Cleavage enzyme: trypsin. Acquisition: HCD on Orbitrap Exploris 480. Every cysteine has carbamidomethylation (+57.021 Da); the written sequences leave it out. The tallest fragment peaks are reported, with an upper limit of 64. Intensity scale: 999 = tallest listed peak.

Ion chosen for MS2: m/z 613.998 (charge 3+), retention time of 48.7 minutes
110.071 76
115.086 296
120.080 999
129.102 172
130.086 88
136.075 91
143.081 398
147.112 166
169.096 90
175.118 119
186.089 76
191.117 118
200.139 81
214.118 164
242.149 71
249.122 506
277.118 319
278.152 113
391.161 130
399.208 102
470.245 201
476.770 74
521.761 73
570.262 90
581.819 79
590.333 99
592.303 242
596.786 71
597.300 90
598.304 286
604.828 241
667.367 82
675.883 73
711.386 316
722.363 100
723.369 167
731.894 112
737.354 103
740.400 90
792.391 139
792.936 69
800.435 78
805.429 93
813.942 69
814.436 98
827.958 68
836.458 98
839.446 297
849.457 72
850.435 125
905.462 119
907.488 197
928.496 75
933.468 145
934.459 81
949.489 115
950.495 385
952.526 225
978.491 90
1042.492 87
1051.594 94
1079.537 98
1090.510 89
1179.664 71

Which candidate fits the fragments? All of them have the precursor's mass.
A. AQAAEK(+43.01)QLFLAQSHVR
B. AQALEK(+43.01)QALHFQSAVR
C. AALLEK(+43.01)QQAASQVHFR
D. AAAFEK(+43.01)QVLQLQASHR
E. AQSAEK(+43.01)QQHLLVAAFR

Result: D, AAAFEK(+43.01)QVLQLQASHR.

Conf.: fairly high
Ion assignments: 175.118 [y1] | 399.208 [y3] | 470.245 [y4] | 598.304 [y5] | 711.386 [y6] | 839.446 [y7] | 952.526 [y8] | 476.770 [y8++] | 1051.594 [y9] | 1179.664 [y10] | 590.333 [y10++] | 675.883 [y11++] | 740.400 [y12++] | 813.942 [y13++] | 849.457 [y14++] | 143.081 [b2] | 214.118 [b3] | 581.819 [y10-NH3++] | 667.367 [y11-NH3++] | 731.894 [y12-NH3++] | 805.429 [y13-NH3++] | 115.086 [a2] | 242.149 [int LQ] | 249.122 [int FE-CO] | 277.118 [int FE] | 110.071 [imm(H)] | 120.080 [imm(F)]